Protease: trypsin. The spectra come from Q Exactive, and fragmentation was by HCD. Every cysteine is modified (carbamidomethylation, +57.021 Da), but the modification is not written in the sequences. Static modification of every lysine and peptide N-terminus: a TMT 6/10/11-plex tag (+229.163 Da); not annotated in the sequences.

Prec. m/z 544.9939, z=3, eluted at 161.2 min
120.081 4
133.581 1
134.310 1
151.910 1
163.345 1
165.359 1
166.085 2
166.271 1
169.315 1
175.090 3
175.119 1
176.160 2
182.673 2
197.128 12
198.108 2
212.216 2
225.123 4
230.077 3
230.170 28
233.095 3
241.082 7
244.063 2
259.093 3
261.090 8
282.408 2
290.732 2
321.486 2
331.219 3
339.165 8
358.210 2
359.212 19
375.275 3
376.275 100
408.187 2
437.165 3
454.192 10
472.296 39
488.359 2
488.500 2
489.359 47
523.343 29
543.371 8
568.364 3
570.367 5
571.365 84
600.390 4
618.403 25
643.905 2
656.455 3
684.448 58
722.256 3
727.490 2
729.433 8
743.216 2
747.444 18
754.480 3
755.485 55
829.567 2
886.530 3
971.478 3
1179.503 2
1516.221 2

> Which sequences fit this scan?
ELVIAMEELK
How sure: 0.99

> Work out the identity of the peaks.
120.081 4 n/a
133.581 1 n/a
134.310 1 n/a
151.910 1 n/a
163.345 1 n/a
165.359 1 n/a
166.085 2 n/a
166.271 1 n/a
169.315 1 n/a
175.090 3 n/a
175.119 1 n/a
176.160 2 n/a
182.673 2 n/a
197.128 12 n/a
198.108 2 n/a
212.216 2 n/a
225.123 4 n/a
230.077 3 n/a
230.170 28 tag ion
233.095 3 int ME-CO
241.082 7 int EE-H2O
244.063 2 n/a
259.093 3 int EE
261.090 8 int ME
282.408 2 n/a
290.732 2 n/a
321.486 2 n/a
331.219 3 a1
339.165 8 n/a
358.210 2 n/a
359.212 19 b1
375.275 3 n/a
376.275 100 y1
408.187 2 n/a
437.165 3 n/a
454.192 10 n/a
472.296 39 b2
488.359 2 n/a
488.500 2 n/a
489.359 47 y2
523.343 29 n/a
543.371 8 a3
568.364 3 n/a
570.367 5 n/a
571.365 84 b3
600.390 4 y3-H2O
618.403 25 y3
643.905 2 n/a
656.455 3 a4
684.448 58 b4
722.256 3 n/a
727.490 2 a5
729.433 8 y4-H2O
743.216 2 n/a
747.444 18 y4
754.480 3 n/a
755.485 55 b5
829.567 2 n/a
886.530 3 b6
971.478 3 n/a
1179.503 2 n/a
1516.221 2 n/a